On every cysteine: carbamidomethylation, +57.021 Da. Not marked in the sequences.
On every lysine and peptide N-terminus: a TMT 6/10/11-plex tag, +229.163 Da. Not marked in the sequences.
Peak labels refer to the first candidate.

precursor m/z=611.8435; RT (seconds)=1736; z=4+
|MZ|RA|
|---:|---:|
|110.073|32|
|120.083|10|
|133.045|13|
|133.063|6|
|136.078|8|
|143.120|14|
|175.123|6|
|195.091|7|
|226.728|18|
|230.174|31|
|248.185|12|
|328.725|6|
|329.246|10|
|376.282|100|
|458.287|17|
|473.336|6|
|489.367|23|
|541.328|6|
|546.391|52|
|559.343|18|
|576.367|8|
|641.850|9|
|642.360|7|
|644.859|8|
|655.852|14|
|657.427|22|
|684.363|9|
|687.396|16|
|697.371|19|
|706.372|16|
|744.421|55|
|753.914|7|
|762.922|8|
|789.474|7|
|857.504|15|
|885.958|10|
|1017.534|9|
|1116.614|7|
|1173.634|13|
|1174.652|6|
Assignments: {"110.073": "imm(H)", "133.045": "imm(C(cam))", "195.091": "int GH", "230.174": "tag ion", "329.246": "b1", "376.282": "y1", "458.287": "b2", "489.367": "y2", "541.328": "b3-H2O", "546.391": "y3", "559.343": "b3", "655.852": "b10^2", "657.427": "y4-NH3", "687.396": "b4", "697.371": "b11-H2O^2", "706.372": "b11^2", "744.421": "b5", "753.914": "b12-H2O^2", "762.922": "b12^2", "789.474": "y5", "857.504": "b6", "885.958": "b14^2", "1017.534": "b7", "1116.614": "b8", "1173.634": "b9", "1174.652": "b9 isotope"}
Matches:
#1 VETQGICVGHTLMDQGLK, probability 99%
PTMs: only the fixed ones | Mass error: +19.6 ppm | Matched intensity: 81% | Order not fixed by the main ion series: none

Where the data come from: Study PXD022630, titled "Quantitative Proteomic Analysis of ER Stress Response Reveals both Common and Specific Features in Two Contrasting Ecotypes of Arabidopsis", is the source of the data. The sample derives from Arabidopsis thaliana. Experimental condition: material: whole seedlings. enzyme=trypsin. Mass spectrometer: Q Exactive. Fragmentation method: HCD.